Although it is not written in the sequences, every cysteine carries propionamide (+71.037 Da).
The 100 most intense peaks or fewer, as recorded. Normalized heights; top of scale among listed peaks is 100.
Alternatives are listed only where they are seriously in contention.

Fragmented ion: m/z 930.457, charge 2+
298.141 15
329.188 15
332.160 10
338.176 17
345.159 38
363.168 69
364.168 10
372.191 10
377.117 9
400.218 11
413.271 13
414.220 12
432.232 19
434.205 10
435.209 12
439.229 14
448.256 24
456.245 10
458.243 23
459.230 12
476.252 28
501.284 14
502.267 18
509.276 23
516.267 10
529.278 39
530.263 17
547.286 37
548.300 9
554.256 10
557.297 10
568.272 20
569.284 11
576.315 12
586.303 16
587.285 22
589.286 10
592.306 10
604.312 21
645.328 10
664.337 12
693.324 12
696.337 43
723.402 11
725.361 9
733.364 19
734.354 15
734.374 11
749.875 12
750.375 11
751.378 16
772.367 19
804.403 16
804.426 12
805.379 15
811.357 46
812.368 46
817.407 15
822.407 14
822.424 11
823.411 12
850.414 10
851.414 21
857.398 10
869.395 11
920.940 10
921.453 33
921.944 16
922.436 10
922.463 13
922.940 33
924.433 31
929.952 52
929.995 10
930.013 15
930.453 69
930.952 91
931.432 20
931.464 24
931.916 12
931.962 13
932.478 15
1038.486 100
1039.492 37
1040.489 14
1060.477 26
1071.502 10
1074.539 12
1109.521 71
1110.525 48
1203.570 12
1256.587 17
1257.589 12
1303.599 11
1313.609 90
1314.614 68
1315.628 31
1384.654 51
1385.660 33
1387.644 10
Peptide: FNTLAGFANIDQETYR
Estimated probability: 99%
Other possibilities: nothing close
Mods: none
Bond coverage: 11 of 15
Protein match: Protein-tyrosine kinase 2-beta (PTK2B, Q14289)
Protein positions: 251-266
Organism: Homo sapiens
Precursor neutral mass: 1858.899 Da
Order taken from the database: F1-T3, T14-R16
Fragment assignments: 439.229 y3, 568.272 y4, 696.337 y5, 811.357 y6, 924.433 y7, 1038.486 y8, 1109.521 y9, 1256.587 y10, 1313.609 y11, 1384.654 y12, 363.168 b3, 476.252 b4, 547.286 b5, 604.312 b6, 751.378 b7, 822.407 b8, 345.159 b3-H2O, 458.243 b4-H2O, 529.278 b5-H2O, 530.263 b5-NH3, 586.303 b6-H2O, 587.285 b6-NH3, 733.364 b7-H2O, 734.354 b7-NH3, 804.403 b8-H2O, 805.379 b8-NH3, 448.256 a4, 576.315 a6, 921.453 p-H2O++, 930.453 p++, 400.218 int(NTLA), 364.168 b3 iso1, 823.411 b8 iso1, 930.952 p++ iso1, 1039.492 y8 iso1, 1040.489 y8 iso2, 1110.525 y9 iso1, 1257.589 y10 iso1, 1314.614 y11 iso1, 1315.628 y11 iso2, 1385.660 y12 iso1

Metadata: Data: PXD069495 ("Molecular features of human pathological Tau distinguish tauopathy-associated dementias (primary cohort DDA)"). Species sampled: Homo sapiens. Digestion protease: trypsin. Acquired on timsTOF Pro.